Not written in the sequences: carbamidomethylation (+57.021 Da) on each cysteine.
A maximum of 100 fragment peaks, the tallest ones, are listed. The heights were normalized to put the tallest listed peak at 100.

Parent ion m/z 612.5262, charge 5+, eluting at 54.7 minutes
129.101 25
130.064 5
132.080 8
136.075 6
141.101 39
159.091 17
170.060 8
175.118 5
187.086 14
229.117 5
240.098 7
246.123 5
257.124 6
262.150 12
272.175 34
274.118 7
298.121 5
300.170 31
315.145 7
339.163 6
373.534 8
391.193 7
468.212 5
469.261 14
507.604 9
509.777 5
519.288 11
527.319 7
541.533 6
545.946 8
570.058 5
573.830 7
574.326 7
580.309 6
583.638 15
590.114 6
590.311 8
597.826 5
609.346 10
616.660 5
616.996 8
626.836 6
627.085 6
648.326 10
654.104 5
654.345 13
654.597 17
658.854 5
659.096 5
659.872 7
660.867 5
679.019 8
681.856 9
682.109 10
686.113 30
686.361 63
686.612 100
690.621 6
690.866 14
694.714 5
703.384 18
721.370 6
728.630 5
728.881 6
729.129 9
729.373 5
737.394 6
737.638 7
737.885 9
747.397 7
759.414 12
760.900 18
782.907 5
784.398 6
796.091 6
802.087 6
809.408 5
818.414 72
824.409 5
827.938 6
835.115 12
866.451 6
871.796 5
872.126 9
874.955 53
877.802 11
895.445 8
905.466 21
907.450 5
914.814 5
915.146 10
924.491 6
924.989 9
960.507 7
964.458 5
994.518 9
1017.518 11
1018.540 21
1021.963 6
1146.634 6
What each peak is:
y1 +R 175.12
y2 +S 262.15
y3 +E 391.19
y4 +K 519.29
y5 +E 648.33
y6 +V 747.40
y8 +SA 905.47
y9 +L 1018.54
y9(2+) 509.78
y10 +K 1146.63
y10(2+) 573.83
y11(2+) +A 609.35
y12(2+) +T 659.87
y13(2+) +S 703.38
y13(3+) 469.26
y14(2+) +D 760.90
y14(3+) 507.60
y15(2+) +D 818.41
y15(3+) 545.95
y16(2+) +L 874.96
y16(3+) 583.64
y17(2+) +V 924.49
y17(3+) 616.66
y19(2+) +DA 1017.52
y20(3+) +K 721.37
y22(3+) +EL 802.09
y23(3+) +V 835.12
y24(3+) +Q 877.80
b2 +LW 300.17
b6 784.40
y15-H2O(2+) 809.41
y16-NH3(2+) 866.45
a2 272.18
VE internal 229.12
QQ internal 257.12
WQ internal 315.15
imm. W 159.09
y17(3+) isotope 617.00
y17(2+) isotope 924.99
Leading candidate: LWQQVELKDAVLDDSTAKLSAVEKESR
Estimated confidence: very high
Mods: none
Elemental formula: C133H220N36O46
Precursor error: -1.2 ppm
Share of listed intensity explained: 45%
Bonds covered: 23 of 26
Protein: Protein Daple (CCDC88C, Q9P219)
Protein positions: 844-870
Neutral mass: 3057.595 Da
Order not fixed by the main ion series: L1-W2, D9-A10, S20-A21

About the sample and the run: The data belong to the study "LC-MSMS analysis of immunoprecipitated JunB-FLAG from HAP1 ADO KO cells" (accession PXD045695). The origin of the sample is Homo sapiens. Experimental condition: strain: HAP1; material: cells; genotype: ADO knockout, transfected with JUNB-FLAG plasmid; health: chronic myelogenous leukemia derived cell line; treatment: non-targeting control siRNA; dose: 25 nM siRNA; medium: IMDM; extract: JUNB-FLAG immunoprecipitation (Flag-Trap), Arg-C digest. Precursors were fragmented using HCD; instrument: Orbitrap Eclipse.